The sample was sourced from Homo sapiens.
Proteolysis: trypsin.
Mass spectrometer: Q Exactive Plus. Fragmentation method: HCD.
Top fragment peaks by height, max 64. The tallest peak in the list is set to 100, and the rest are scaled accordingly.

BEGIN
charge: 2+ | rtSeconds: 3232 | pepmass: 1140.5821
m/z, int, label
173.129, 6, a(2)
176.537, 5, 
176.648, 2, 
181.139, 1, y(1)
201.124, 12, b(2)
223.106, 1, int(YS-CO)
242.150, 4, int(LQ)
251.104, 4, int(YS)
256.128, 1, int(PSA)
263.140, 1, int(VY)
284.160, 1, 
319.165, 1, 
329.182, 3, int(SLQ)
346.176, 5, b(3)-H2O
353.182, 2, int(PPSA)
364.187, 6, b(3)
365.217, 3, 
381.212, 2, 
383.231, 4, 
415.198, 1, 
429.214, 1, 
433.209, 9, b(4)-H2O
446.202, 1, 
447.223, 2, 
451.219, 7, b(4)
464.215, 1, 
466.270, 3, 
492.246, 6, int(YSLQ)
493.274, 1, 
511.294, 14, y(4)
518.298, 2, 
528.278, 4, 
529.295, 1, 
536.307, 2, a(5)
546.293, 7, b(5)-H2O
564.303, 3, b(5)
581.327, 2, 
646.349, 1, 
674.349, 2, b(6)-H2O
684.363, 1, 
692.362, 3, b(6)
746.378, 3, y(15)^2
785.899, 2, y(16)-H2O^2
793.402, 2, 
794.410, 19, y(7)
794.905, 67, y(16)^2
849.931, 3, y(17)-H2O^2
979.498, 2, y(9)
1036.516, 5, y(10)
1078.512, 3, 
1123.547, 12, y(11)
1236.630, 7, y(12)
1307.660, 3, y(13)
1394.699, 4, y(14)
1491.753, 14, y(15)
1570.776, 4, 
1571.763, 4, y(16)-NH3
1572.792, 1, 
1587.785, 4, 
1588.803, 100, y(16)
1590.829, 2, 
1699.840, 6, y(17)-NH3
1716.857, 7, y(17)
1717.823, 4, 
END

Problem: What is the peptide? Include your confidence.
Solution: TVYSLQPPSALSGGQPADTQTR[Label:13C(6)]
Probability: 0.99
Other contenders: none in contention

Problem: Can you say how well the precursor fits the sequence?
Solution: The theoretical value, m/z 1140.5817, yields a relative error of +0.3 ppm.